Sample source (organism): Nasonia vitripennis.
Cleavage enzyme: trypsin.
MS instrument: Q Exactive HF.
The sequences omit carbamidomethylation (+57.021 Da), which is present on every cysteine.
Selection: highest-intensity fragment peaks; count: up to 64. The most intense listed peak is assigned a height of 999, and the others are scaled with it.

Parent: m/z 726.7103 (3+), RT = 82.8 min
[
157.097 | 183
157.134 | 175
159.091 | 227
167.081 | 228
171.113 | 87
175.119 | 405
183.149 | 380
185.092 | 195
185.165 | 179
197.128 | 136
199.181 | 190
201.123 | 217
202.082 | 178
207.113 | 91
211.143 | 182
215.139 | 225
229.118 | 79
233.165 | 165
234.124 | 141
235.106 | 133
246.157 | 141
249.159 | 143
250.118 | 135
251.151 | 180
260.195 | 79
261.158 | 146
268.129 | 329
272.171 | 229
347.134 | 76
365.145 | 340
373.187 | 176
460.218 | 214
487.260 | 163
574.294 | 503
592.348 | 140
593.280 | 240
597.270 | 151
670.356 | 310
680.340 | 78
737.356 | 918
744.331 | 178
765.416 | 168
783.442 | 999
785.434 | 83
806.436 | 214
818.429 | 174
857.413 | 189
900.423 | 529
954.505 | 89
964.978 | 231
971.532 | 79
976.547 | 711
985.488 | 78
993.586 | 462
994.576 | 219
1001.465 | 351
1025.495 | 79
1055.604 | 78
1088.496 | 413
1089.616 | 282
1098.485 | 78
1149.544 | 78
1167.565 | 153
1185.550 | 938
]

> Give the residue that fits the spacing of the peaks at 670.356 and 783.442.
Taking the difference yields 113.086, in agreement with leucine or isoleucine (L/I), residue mass 113.084.

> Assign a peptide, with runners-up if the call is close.
1) SPFQPLLPIPSTYYSSQPR [0.99]

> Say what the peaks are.
y1 = 175.119 | y2 = 272.171 | y4 = 487.260 | y5 = 574.294 | y6 = 737.356 | y7 = 900.423 | y8 = 1001.465 | y9 = 1088.496 | y10 = 1185.550 | y10++ = 593.280 | b2 = 185.092 | b4 = 460.218 | b6 = 670.356 | b7 = 783.442 | b9 = 993.586 | b2-H2O = 167.081 | b9-NH3 = 976.547 | a2 = 157.097 | int PL-CO = 183.149 | int PL = 211.143 | int PFQ = 373.187

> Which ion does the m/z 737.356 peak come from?
Ion y6 is the peak at m/z 737.356: the last 6 residues (YSSQPR), charge 1+.

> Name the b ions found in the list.
b2, b4, b6, b7 and b9.

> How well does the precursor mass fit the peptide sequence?
The calculated m/z is 726.7125, so the error is -3.0 ppm.